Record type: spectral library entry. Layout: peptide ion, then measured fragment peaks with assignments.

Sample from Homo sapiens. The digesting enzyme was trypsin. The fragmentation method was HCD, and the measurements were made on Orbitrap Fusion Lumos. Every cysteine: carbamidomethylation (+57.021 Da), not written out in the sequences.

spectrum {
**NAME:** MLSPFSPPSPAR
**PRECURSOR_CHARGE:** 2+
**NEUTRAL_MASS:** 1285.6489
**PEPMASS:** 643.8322
 mass/charge        Abund        label
======================================
     120.081           43        imm F
     129.103           13
     133.043           14
     136.076           17
     159.092           27
     170.061           17
     171.077           51
     175.119           32         y(1)
     181.098           19
     185.093           14      int(SP)
     217.137           46         a(2)
     245.131           26         b(2)
     256.166           16
     261.124           11
     284.161           31
     312.678           15       y(6)++
     314.151           16     b(3)-H2O
     317.183           31
     318.145           34
     332.162           28         b(3)
     338.183           12
     403.235           32
     429.205           13
     469.221           17
     527.296           19         y(5)
     541.226           36
     613.311           14
     624.348           85         y(6)
     625.307           25
     687.336           11
     711.382           58         y(7)
     800.412           22
     857.402          100
     858.452           21         y(8)
     868.401           11
     955.502           51         y(9)
     970.436           11
     971.442           24
    1042.534           34        y(10)
    1082.471           14
}
Confidence: 99%

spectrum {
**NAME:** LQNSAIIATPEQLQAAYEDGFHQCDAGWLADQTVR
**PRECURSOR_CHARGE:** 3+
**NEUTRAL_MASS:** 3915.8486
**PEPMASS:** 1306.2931
 mass/charge        Abund        label
======================================
     138.055           55
     168.066           23
     175.119           31         y(1)
     178.237           30
     186.076           19
     202.083           34      int(NS)
     204.087           60
     242.150           69         b(2)
     243.109           21      int(QN)
     273.120           60     int(NSA)
     355.161           63     int(PEQ)
     356.192           22         b(3)
     366.141           28
     369.177           18
     384.151           34
     386.204           54    int(NSAI)
     401.178           22    int(QNSA)
     468.247           27    int(PEQL)
     469.242           24
     486.268           20     y(4)-NH3
     496.252           25     b(5)-H2O
     497.236           35     b(5)-NH3
     503.294          100         y(4)
     514.263           46         b(5)
     596.304           21   int(PEQLQ)
     609.336           20     b(6)-H2O
     610.320           24     b(6)-NH3
     618.324           23         y(5)
     627.346           25         b(6)
     689.359           39         y(6)
     802.444           37         y(7)
    1045.542           38         y(9)
    1116.580           82        y(10)
    1231.607           23        y(11)
    1391.638           29        y(12)
    1503.180           31      y(26)++
    1519.697           29        y(13)
    1589.721           19
    1656.764           23        y(14)
    1860.847           29        y(16)
}
Confidence: 99%